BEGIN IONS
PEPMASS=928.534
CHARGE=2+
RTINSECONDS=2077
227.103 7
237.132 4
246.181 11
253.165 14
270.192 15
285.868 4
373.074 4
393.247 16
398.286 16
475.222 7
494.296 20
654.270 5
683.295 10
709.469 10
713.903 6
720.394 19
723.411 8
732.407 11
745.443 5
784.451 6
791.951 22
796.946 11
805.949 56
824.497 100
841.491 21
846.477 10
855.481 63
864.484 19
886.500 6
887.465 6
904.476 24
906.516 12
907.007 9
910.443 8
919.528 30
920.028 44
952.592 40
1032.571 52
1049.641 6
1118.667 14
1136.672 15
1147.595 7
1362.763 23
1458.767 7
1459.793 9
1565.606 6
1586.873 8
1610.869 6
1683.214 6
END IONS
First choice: IRKPTLDKPSPETFVK, probability 99%
Modified residues: none
Formula: C85H142N22O24
Cleavages seen: 11 of 15
Source protein: Very-long-chain 3-oxoacyl-CoA reductase (HSD17B12, Q53GQ0)
Protein's organism: Homo sapiens
Precursor neutral mass: 1855.053 Da
Ions assigned: 824.497 = b7+, 855.481 = b15++, 805.949 = b14++, 1032.571 = y9+, 920.028 = p-NH3++, 952.592 = b8+, 919.528 = p-H2O++, 904.476 = y8+, 1362.763 = b12+, 494.296 = y4+, 720.394 = y6+, 398.286 = b3+, 393.247 = y3+, 1136.672 = b10+, 270.192 = b2+, 253.165 = b2-NH3+, 1118.667 = b10-H2O+, 796.946 = b14-H2O++, 246.181 = y2+, 732.407 = b13++, 846.477 = b15-H2O++, 709.469 = b6+, 1586.873 = y14+, 723.411 = b13-H2O++, 1147.595 = y10+, 1458.767 = y13+, 227.103 = int. PE, 1049.641 = b9+, 1610.869 = b14+

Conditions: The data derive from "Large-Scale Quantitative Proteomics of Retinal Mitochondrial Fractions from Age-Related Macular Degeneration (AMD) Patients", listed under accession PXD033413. Material from Homo sapiens was analysed. Recorded for this sample: material: retinal pigment epithelium, organelle-enriched fraction; clinical group: early AMD (Minnesota Grading System stage 2). For digestion, trypsin was used. MS instrument: Orbitrap Fusion Lumos.